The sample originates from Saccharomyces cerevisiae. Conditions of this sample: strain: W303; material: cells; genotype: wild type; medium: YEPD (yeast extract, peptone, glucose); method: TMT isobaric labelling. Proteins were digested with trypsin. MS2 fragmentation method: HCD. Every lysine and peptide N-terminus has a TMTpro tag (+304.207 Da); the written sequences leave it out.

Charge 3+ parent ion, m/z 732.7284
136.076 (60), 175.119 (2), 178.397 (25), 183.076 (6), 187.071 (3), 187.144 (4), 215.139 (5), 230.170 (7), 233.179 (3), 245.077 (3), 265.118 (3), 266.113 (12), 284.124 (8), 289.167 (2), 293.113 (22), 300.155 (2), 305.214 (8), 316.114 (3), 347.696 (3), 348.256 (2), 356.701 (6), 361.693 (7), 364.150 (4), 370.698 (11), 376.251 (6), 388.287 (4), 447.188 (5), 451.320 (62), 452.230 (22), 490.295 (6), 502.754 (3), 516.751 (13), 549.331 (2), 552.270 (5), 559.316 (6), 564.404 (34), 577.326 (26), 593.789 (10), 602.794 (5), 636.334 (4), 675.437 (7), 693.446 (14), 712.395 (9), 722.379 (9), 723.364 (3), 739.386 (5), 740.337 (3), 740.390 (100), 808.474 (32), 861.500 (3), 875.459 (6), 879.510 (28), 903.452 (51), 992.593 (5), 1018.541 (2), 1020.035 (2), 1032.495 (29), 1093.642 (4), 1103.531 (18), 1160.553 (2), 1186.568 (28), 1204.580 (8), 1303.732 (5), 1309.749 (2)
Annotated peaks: {"y1": 451.320, "y2": 564.404, "y3": 693.446, "y4": 808.474, "y5": 879.510, "y6": 992.593, "y7": 1093.642, "b1": 376.251, "b2": 490.295, "b3": 577.326, "b4": 740.390, "b5": 903.452, "b6": 1032.495, "b7": 1103.531, "b8": 1204.580, "y3-H2O": 675.437, "y5-H2O": 861.500, "b3-H2O": 559.316, "b4-H2O": 722.379, "b4-NH3": 723.364, "b8-H2O": 1186.568, "a1": 348.256, "a3": 549.331, "a4": 712.395, "a5": 875.459, "int. AD": 187.071, "int. TL-CO": 187.144, "int. TL": 215.139, "int. DE": 245.077, "int. YE-CO": 265.118, "int. YE": 293.113, "int. LAD": 300.155, "int. ADE": 316.114, "int. YEA": 364.150, "Y immonium": 136.076, "intact tag": 305.214}
Match: ANSYYEATLADELK
Confidence: 0.99
Alternatives: none close
Modified residues: only the fixed ones
Elemental formula: C86[13C]14H156N18[15N]4O32
Calculated monoisotopic mass: 2195.1607 Da
Precursor error: +1.2 ppm
Bond coverage: 13 of 13
Protein's organism: Saccharomyces cerevisiae
Measured neutral mass: 2195.163 Da
Residues the ladder does not order: none